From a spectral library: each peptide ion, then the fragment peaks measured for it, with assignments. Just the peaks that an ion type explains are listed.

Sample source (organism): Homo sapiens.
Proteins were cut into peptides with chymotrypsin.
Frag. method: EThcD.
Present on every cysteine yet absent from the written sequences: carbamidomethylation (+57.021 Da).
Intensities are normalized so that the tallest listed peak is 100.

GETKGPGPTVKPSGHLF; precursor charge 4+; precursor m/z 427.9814
  (159.077 18) a(2)
  (187.072 32) b(2)
  (288.120 10) b(3)
  (423.480 32) precursor-H2O^4
  (423.731 41) precursor-H2O^4+i
  (433.242 100) c(4)
  (471.258 32) c(10)^2
  (473.252 17) y(4)
  (483.262 8) c(15)^3
  (508.286 30) y(15)^3
  (520.956 43) c(16)^3
  (544.265 17) z(5)
  (545.961 12) z(16)^3
  (583.832 20) c(12)^2
  (587.317 61) c(6)
  (609.301 8) b(7)-H2O
  (627.349 20) c(13)^2
  (639.344 70) z(13)^2
  (655.859 76) c(14)^2
  (703.391 93) z(14)^2
  (703.893 94) z(14)^2+i
  (724.388 48) c(15)^2
  (741.392 13) c(8)
  (753.915 71) z(15)^2
  (754.417 72) z(15)^2+i
  (769.414 53) z(7)
  (780.931 15) c(16)^2
  (818.436 13) z(16)^2
  (868.479 7) z(8)
  (941.507 17) c(10)
  (968.520 28) y(9)-NH3
  (1124.611 21) z(11)+H
  (1278.686 27) z(13)+H
  (1310.707 10) c(14)
  (1406.781 27) z(14)+H
  (1507.830 17) z(15)+H
Match confidence: confident, 99%

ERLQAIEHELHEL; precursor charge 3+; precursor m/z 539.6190
  (303.178 47) c(2)
  (416.263 35) c(3)
  (544.321 100) c(4)
  (624.313 34) z(5)
  (687.367 80) c(11)^2
  (728.442 39) c(6)
  (736.394 40) z(12)^2
  (751.889 69) c(12)^2
  (761.371 31) z(6)
  (857.487 57) c(7)
  (890.413 46) z(7)
  (994.542 52) c(8)
  (1074.535 90) z(9)
  (1123.587 29) c(9)
  (1202.590 32) z(10)
  (1236.670 39) c(10)
  (1315.675 46) z(11)
  (1472.780 29) z(12)+H
Match confidence: confident, 99%

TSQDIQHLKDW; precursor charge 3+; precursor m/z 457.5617
  (189.087 8) b(2)
  (334.173 45) c(3)
  (449.200 8) c(4)
  (451.559 9) precursor-H2O^3
  (451.894 9) precursor-H2O^3+i
  (534.795 79) c(9)^2
  (545.286 44) z(4)
  (561.304 11) y(4)
  (562.285 15) c(5)
  (583.791 19) b(10)^2
  (591.798 11) y(9)^2
  (592.308 100) c(10)^2
  (627.307 16) z(10)^2
  (690.344 95) c(6)
  (810.403 18) z(6)
  (827.402 73) c(7)
  (923.489 11) z(7)
  (940.487 33) c(8)
  (1038.513 47) z(8)
  (1054.534 14) y(8)
  (1068.581 41) c(9)
  (1167.582 27) z(9)+H
  (1183.613 8) c(10)
  (1254.614 10) z(10)+H
Match confidence: confident, 99%